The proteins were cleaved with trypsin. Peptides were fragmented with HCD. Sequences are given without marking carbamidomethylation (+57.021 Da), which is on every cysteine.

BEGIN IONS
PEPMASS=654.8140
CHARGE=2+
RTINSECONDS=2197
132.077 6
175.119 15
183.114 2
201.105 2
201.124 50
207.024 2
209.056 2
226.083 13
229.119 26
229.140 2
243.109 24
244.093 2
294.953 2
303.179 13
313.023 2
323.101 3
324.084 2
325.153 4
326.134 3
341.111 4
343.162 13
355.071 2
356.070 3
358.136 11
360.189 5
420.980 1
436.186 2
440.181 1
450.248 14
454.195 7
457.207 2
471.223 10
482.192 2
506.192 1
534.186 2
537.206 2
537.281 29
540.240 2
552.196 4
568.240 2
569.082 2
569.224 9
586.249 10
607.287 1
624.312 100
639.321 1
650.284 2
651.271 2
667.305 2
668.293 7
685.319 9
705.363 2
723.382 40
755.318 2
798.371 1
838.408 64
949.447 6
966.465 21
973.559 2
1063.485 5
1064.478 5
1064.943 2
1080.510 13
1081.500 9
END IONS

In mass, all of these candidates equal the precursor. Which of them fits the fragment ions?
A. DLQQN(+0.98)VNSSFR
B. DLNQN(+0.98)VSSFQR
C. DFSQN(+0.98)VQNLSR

B fits best. Matched b and y ions stand at 3 for A, 14 for B and 1 for C.

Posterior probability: 99%
Fragment ions: y5 at 624.312 | y7 at 838.408 | a2 at 201.124 | y6 at 723.382 | y4 at 537.281 | b2 at 229.119 | int(NQ) at 243.109 | y8 at 966.465 | y1 at 175.119 | y3 at 450.248 | y2 at 303.179 | b3 at 343.162 | y9 at 1080.510 | int(NQN(+0.98)) at 358.136 | b4 at 471.223 | b5 at 586.249 | b5-NH3 at 569.224 | b6 at 685.319 | b6-NH3 at 668.293 | b4-NH3 at 454.195 | y8-NH3 at 949.447 | y9-NH3 at 1063.485 | b3-H2O at 325.153 | b3-NH3 at 326.134 | int(NQN(+0.98)V) at 457.207 | b5-H2O at 568.240 | int(QN(+0.98)) at 244.093 | b7-NH3 at 755.318 | b6-H2O at 667.305 | y5-NH3 at 607.287